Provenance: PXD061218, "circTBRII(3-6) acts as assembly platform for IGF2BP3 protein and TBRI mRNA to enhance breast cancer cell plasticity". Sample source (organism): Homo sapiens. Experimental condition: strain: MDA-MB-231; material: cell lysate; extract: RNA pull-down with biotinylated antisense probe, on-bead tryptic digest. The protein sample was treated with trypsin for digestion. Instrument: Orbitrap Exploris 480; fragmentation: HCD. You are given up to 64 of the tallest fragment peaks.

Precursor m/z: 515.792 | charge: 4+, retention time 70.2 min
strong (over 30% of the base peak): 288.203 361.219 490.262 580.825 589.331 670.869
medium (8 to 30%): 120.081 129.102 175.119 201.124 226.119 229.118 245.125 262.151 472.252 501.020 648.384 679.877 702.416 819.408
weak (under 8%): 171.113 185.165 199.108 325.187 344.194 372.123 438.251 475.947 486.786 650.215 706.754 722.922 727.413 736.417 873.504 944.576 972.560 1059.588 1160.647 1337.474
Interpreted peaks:
175.119	y1 +R
262.151	y2 +S
361.219	y3 +V
490.262	y4 +E
589.331	y5 +V
702.416	y6 +L
648.384	b5
972.560	b8 +PQV
486.786	b8 2+
1059.588	b9 +S
1160.647	b10 +T
580.825	b10 2+
679.877	b12 2+ +PT
736.417	b13 2+ +L
245.125	y2-NH3
344.194	y3-NH3
472.252	y4-H2O
670.869	b12-H2O 2+
171.113	int(TP-CO)
199.108	int(TP)
201.124	int(VE-CO)
226.119	int(PQ)
229.118	int(VE)
325.187	int(VPQ)
Suggested sequence: YTRKVPQVSTPTLVEVSR (high)
PTMs: none | Monoisotopic mass: 2059.1426 Da | Share of listed intensity explained: 65% | Backbone bonds with an ion: 10 of 17 | Source protein: Albumin (ALB, P02769) | Location: 434-451 | Residues whose order the peaks leave open: Y1-V5, P6-V8, P11-T12